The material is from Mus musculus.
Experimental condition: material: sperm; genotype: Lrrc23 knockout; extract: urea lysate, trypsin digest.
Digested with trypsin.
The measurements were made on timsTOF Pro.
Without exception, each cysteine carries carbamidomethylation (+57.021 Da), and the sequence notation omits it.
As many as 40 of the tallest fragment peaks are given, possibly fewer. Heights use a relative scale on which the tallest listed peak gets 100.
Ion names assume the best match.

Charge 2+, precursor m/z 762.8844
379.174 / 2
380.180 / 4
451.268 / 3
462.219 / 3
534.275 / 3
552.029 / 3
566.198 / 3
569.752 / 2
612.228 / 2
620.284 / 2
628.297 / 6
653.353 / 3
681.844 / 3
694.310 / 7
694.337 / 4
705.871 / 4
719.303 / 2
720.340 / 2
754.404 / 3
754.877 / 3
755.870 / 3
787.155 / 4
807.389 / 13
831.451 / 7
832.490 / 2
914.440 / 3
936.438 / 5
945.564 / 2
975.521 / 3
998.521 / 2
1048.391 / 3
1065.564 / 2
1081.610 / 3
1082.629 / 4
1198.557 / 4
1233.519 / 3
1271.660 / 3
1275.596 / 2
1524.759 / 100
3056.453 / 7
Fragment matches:
- y7, 831.451
- y9 +HL, 1081.610
- y12^2 +AEE, 705.871
- b6, 694.310
- b7 +L, 807.389
- b8 +E, 936.438
- b11-NH3, 1233.519
- precursor, 1524.759
Leading candidate: NAEEHLLEAENKK (85%) or anything else (15%)
Formula: C64H105N19O24
Theoretical neutral mass: 1523.7580 Da
Mass error: -2.5 ppm
Matched intensity: 58%
From protein: B-cell receptor-associated protein 29 (Bcap29, Q61334)
Position in protein: 166-178
Organism: Mus musculus